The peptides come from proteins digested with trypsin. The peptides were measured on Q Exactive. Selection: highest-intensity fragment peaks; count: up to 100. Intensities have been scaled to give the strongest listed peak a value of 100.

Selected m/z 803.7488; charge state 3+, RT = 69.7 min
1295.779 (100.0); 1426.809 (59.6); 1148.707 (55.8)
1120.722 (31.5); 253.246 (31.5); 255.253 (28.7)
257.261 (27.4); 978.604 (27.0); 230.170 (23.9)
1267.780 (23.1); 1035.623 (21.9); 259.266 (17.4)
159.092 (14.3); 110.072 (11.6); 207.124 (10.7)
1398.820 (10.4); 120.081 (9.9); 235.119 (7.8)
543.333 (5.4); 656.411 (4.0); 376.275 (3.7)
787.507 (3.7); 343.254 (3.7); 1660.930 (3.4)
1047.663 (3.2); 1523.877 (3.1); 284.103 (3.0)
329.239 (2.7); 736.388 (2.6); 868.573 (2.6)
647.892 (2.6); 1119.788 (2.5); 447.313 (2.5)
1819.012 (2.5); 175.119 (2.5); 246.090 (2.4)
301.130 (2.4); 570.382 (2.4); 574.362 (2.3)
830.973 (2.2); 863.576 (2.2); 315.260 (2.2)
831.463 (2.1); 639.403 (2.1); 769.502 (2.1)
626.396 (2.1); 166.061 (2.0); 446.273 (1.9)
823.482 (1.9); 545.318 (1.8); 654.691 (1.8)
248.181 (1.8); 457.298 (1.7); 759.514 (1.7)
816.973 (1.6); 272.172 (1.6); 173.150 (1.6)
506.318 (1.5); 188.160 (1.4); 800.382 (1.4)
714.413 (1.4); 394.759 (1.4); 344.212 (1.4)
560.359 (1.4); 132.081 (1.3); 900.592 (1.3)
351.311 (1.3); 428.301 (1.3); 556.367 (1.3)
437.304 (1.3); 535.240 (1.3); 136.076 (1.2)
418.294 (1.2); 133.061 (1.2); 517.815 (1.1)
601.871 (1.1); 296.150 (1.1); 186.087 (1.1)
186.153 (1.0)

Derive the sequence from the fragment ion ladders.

Precursor record: m/z 803.7488 | charge 3+ | neutral mass 2408.225 Da.

b ladder as read from the N-terminus, with a proton (1.007) as the base:
b1 343.254: +342.247 = L/I with the terminal +229.16
b2 506.318: +163.064 = Y
b3 863.576: +357.258 = K(+229.16)
b4 978.604: +115.028 = D
b5 1035.623: +57.019 = G
b6 1148.707: +113.084 = L/I
b7 1295.779: +147.072 = F
b8 1426.809: +131.030 = M
b9 1523.877: +97.068 = P
b10 1660.930: +137.053 = H
From the last b ion up to MH+ less water: 730.29 = a gap (residues unknown)

Result: (+229.16)-LYK(+229.16)DGLFMPH[730.29 Da], incomplete where a mass is shown. Mass does not tell L from I, so L stands for either.

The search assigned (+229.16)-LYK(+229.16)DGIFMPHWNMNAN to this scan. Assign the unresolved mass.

WNMNAN accounts for the 730.29 gap (calc. 730.286).
Whole peptide: calculated 2408.218 Da, measured 2408.225.

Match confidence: near certain, 99%
Assignments: {"110.072": "immonium H", "120.081": "immonium F", "133.061": "y1", "136.076": "immonium Y", "159.092": "immonium W", "186.087": "y2-H2O", "207.124": "int(PH-CO)", "230.170": "whole tag", "235.119": "int(PH)", "246.090": "int(NM)", "301.130": "int(WN)", "315.260": "a1", "343.254": "b1", "506.318": "b2", "535.240": "int(PHWN)", "830.973": "b10(2+)", "863.576": "b3", "978.604": "b4", "1035.623": "b5", "1148.707": "b6", "1267.780": "a7", "1295.779": "b7", "1398.820": "a8", "1426.809": "b8", "1523.877": "b9", "1660.930": "b10"}